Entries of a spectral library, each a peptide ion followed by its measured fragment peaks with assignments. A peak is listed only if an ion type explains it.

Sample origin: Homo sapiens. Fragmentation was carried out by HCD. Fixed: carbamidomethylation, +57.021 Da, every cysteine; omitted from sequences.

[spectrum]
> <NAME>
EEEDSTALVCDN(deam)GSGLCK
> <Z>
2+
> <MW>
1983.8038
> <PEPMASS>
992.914
M/Z                Relative intensity label
========================================================
102.055            37                 a1
129.102            39                 y1-H2O
133.043            29                 imm C(cam)
147.113            18                 y1
173.093            16                 int TA
185.127            37                 int AL
217.082            17                 int ED-CO
227.067            25                 int ED-H2O
231.097            36                 a2
241.082            65                 b2-H2O
245.077            43                 int ED
259.093            43                 b2
276.065            13                 int CD
290.114            18                 y2-NH3
307.144            53                 y2
370.126            19                 b3-H2O
374.120            14                 int EED
477.249            21                 y4
485.149            39                 b4-H2O
564.279            21                 y5
621.303            100                y6
736.330            79                 y7
851.356            32                 y8
1011.384           96                 y9
1110.458           77                 y10
1223.535           40                 y11
1294.582           25                 y12
Confidence: high

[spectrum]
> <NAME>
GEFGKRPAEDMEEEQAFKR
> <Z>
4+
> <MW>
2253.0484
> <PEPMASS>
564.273
M/Z                Relative intensity label
========================================================
101.072            16                 imm Q
102.055            72                 imm E
104.053            14                 imm M
120.081            100                imm F
159.077            53                 a2
175.119            65                 y1
187.072            38                 b2
245.076            11                 int ED
303.214            14                 y2
316.680            18                 y5-NH3 2+
325.192            9                  y5 2+
450.283            37                 y3
517.754            10                 y17 4+
521.320            72                 y4
544.265            23                 b10 2+
609.783            14                 b11 2+
632.356            20                 y5-NH3
640.978            13                 y16 3+
649.379            39                 y5
674.303            17                 b12 2+
690.005            10                 y17 3+
690.340            14                 y17 3+ 13C
738.821            11                 b13 2+
739.326            15                 b13 2+ 13C
778.423            24                 y6
907.473            19                 y7
1036.506           12                 y8
Confidence: high

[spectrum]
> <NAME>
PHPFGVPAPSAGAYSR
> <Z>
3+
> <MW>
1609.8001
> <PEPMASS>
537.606
M/Z                Relative intensity label
========================================================
120.080            13                 imm F
129.102            60                 int GV-CO
136.075            14                 imm Y
141.101            13                 int PA-CO
157.096            11                 int GV
167.080            10                 int PS-H2O
169.096            11                 int PA
175.118            12                 y1
185.091            12                 int PS
235.118            49                 b2
245.125            9                  y2-NH3
302.148            20                 int PFG
366.693            12                 b7 2+
401.214            19                 int PFGV
404.698            74                 y8 2+
425.211            12                 y3
496.247            10                 y4
553.269            58                 y5
569.302            12                 int PFGVPA
607.329            17                 a6
624.305            49                 y6
635.325            92                 b6
711.337            80                 y7
775.417            13                 a8
790.382            14                 y8-H2O
803.414            56                 b8
808.388            100                y8
879.421            14                 y9
958.473            11                 y10-H2O
976.484            14                 y10
Confidence: high

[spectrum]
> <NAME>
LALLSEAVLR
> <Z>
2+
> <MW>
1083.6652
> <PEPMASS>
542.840
M/Z                Relative intensity label
========================================================
157.134            28                 a2
173.128            2                  int LS-CO
175.119            12                 y1
185.129            50                 b2
199.181            20                 int LL-CO
201.123            3                  int LS
213.159            1                  int VL
217.081            1                  int SE
227.175            8                  int LL
270.108            1                  int SEA-H2O
271.177            5                  y2-NH3
288.119            1                  int SEA
288.202            6                  y2
298.212            28                 b3
387.272            3                  y3
441.771            2                  y8-H2O 2+
458.308            20                 y4
587.352            17                 y5
656.375            3                  y6-H2O
674.383            100                y6
769.457            2                  y7-H2O
787.467            46                 y7
900.548            25                 y8
971.581            7                  y9
Confidence: high

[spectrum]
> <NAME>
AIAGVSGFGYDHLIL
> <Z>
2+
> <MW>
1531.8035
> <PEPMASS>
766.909
M/Z                Relative intensity label
========================================================
120.081            23                 imm F
136.075            8                  imm Y
157.133            100                a2
185.128            76                 b2
228.134            27                 int AGV
242.150            10                 int IAG
251.149            10                 int HL
256.165            18                 b3
285.191            11                 a4
313.187            45                 b4
315.165            11                 int AGVS
384.260            32                 a5
412.256            11                 b5
495.327            16                 y4
830.441            23                 y7
977.497            14                 y8
1034.525           35                 y9
1121.561           83                 y10
1220.632           11                 y11
1277.654           29                 y12
1288.644           8                  b13
1348.687           34                 y13
Confidence: high